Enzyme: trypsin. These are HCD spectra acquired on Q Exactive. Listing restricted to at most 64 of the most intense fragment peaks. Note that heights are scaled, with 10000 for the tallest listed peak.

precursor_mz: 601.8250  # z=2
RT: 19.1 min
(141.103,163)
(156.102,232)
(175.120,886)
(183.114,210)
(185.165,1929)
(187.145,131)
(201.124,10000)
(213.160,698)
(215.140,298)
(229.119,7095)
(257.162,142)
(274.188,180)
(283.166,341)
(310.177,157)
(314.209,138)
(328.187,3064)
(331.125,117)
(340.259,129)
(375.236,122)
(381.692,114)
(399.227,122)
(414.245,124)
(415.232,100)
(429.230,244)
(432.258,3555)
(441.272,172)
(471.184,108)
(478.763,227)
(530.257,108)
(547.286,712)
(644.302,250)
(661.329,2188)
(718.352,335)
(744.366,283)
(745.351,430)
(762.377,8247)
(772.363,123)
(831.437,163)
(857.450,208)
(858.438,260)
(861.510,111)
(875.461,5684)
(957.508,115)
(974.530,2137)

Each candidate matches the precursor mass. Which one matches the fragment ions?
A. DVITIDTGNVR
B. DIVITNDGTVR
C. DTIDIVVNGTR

Answer: B
Matched b and y ions stand at 6 for A, 13 for B and 1 for C.

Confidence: high
Annotated peaks: y1 at 175.120, int IV-CO at 185.165, int IT-CO at 187.145, a2 at 201.124, int IV at 213.160, int IT at 215.140, b2 at 229.119, y2-NH3 at 257.162, y2 at 274.188, b3-H2O at 310.177, int VIT at 314.209, b3 at 328.187, int TND at 331.125, y3 at 375.236, y7^2 at 381.692, y4-H2O at 414.245, y4-NH3 at 415.232, y8-H2O^2 at 429.230, y4 at 432.258, b4 at 441.272, y9-H2O^2 at 478.763, y5-NH3 at 530.257, y5 at 547.286, y6-NH3 at 644.302, y6 at 661.329, y7-H2O at 744.366, y7-NH3 at 745.351, y7 at 762.377, y8-H2O at 857.450, y8-NH3 at 858.438, y8 at 875.461, y9-NH3 at 957.508, y9 at 974.530